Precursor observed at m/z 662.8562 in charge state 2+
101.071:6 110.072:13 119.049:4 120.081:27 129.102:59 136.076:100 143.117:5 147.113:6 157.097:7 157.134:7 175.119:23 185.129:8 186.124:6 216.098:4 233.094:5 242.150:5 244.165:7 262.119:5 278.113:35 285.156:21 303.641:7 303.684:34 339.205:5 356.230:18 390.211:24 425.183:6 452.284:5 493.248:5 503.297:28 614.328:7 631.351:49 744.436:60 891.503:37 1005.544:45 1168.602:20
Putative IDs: {"GVYNFLQLSQR": "99%"}
Molecular formula: C60H93N17O17 | Error: +3.3 ppm | Share of listed intensity explained: 78% | Bond coverage: 8 of 10 | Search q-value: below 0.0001 | Protein's organism: Streptococcus mutans | Stretches of unproven order: G1-V2, S9-Q10
Identified fragments: 101.071 is Imm-Q; 120.081 is Imm-F; 129.102 is a2; 136.076 is Imm-Y; 157.097 is b2; 175.119 is y1; 216.098 is int SQ; 242.150 is int LQ; 262.119 is int NF; 278.113 is int YN; 390.211 is y3; 425.183 is int YNF; 503.297 is y4; 614.328 is y5-17; 631.351 is y5; 744.436 is y6; 891.503 is y7; 1005.544 is y8; 1168.602 is y9

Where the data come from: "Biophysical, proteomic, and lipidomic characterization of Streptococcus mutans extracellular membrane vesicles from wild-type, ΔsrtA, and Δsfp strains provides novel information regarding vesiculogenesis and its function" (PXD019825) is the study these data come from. The sample was prepared from Streptococcus mutans serotype C. Sample conditions: material: cytoplasmic membrane; medium: Terleckyj defined medium; genotype: wild type. Cleavage enzyme: trypsin. Measurements were performed with Q Exactive HF as the instrument.